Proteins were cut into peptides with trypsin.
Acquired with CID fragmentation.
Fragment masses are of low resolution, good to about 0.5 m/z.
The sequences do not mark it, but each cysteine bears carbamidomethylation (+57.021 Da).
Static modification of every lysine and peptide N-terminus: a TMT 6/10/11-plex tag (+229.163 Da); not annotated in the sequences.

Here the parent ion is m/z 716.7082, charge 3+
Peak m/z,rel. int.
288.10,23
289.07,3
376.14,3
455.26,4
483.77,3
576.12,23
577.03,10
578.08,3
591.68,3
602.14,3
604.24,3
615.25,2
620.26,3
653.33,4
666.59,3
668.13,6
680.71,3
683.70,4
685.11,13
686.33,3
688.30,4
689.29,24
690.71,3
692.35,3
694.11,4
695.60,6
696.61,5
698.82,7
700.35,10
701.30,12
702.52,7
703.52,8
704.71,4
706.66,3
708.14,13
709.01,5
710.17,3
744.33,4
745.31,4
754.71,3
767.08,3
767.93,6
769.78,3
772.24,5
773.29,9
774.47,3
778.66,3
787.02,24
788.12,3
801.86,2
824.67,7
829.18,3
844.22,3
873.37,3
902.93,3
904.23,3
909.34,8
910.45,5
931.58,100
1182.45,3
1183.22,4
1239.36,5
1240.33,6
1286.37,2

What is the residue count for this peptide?
Its length is 17 residues.

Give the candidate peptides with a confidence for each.
CADPVHGPQNVEIVDIR (near certain)

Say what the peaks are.
288.10 [y2], 615.25 [y5], 744.33 [y6], 1182.45 [y10], 591.68 [y10^2+], 620.26 [y11^2+], 689.29 [y12^2+], 787.02 [y14^2+], 576.12 [b3], 772.24 [b5], 909.34 [b6], 653.33 [b10^2+], 873.37 [b14^2+], 577.03 [b3 isotope], 910.45 [b6 isotope]

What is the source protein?
Receptor-type tyrosine-protein phosphatase T (PTPRT, O14522, Homo sapiens), residues 383 to 399; number of other genes with the same peptide: 1.